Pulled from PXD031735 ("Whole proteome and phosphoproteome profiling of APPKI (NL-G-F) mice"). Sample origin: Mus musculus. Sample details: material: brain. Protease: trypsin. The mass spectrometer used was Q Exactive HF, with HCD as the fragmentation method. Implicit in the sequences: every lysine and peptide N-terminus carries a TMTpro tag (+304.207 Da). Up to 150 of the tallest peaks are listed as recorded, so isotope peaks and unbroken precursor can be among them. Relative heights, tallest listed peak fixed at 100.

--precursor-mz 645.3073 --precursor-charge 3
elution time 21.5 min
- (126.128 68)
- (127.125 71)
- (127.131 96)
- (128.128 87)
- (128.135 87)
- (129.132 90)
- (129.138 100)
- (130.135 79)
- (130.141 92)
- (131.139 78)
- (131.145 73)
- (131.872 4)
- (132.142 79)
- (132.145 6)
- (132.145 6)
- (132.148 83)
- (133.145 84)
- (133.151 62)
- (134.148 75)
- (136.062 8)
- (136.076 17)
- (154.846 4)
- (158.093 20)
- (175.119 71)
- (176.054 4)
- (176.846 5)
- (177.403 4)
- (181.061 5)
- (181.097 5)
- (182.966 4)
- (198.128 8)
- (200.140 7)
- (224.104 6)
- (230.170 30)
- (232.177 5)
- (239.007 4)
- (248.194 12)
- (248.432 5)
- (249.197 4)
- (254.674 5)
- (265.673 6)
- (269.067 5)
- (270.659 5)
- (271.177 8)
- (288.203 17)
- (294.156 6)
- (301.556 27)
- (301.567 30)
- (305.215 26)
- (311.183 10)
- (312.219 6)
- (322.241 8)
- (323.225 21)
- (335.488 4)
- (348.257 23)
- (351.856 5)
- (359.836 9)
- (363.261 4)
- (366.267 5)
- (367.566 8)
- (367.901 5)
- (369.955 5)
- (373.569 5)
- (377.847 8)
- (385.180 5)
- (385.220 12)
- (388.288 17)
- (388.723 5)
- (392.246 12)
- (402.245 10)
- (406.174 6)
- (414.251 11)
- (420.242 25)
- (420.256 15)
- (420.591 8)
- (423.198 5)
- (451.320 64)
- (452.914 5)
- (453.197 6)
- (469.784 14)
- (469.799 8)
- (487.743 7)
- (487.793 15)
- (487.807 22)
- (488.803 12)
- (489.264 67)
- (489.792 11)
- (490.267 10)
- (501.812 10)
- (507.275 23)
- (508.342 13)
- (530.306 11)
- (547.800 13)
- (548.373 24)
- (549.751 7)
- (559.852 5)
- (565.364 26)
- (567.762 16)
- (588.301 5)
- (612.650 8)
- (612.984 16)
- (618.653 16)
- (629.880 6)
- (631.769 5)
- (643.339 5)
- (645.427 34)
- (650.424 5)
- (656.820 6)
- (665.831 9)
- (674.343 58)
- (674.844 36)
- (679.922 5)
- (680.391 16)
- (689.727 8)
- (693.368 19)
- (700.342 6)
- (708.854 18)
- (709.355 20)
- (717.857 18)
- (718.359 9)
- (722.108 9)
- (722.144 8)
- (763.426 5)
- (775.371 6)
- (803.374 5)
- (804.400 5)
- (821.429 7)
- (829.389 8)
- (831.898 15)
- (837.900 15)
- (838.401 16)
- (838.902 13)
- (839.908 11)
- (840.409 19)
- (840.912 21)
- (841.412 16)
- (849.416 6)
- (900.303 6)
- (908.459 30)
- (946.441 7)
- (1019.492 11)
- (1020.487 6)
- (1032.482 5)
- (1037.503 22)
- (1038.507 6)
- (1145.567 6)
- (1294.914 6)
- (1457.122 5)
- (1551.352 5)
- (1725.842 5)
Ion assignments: {"129.138": "tag reporter", "127.131": "tag reporter", "130.141": "tag reporter", "129.132": "tag reporter", "128.128": "tag reporter", "128.135": "tag reporter", "133.145": "tag reporter", "132.148": "tag reporter", "130.135": "tag reporter", "132.142": "tag reporter", "131.139": "tag reporter", "134.148": "tag reporter", "131.145": "tag reporter", "175.119": "y1", "127.125": "tag reporter", "126.128": "tag reporter", "489.264": "b2-H3PO4", "133.151": "tag reporter", "674.343": "y11(2+)", "674.844": "y11(2+) M+1", "908.459": "y7", "305.215": "tag ion", "420.242": "b1", "1037.503": "y8", "158.093": "y1-NH3", "709.355": "y12-H3PO4(2+) M+1", "693.368": "y5", "717.857": "b10-H3PO4(2+)", "708.854": "y12-H3PO4(2+)", "136.076": "imm(Y)", "288.203": "y2", "612.984": "parent-H3PO4(3+) M+1", "385.220": "y3-NH3", "392.246": "a1", "530.306": "y4", "1019.492": "y8-H2O", "311.183": "int PGR", "490.267": "b2-H3PO4 M+1", "402.245": "y3", "718.359": "b10-H3PO4(2+) M+1", "665.831": "y11-NH3(2+)", "271.177": "y2-NH3", "612.650": "parent-H3PO4(3+)", "821.429": "y6", "1038.507": "y8 M+1", "132.145": "tag reporter", "1020.487": "y8-H2O M+1", "132.145": "tag reporter", "406.174": "int YQN", "588.301": "y9-H2O(2+)", "804.400": "y6-NH3", "643.339": "b4-H3PO4"}
Candidate sequences:
1) DS[Phospho]PGRESQYQNLR (firm)
Mods: phosphorylation on S2 | Chemical formula: C71[13C]7H126N23[15N]2O30P | Theoretical neutral mass: 1932.9016 Da | Precursor mass error: -0.8 ppm | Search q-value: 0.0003 | From protein: IQ motif and SEC7 domain-containing protein 2 (Iqsec2, Q5DU25) | Location: 81-93 | Precursor neutral mass: 1932.900 Da | Order taken from the database: P3-R5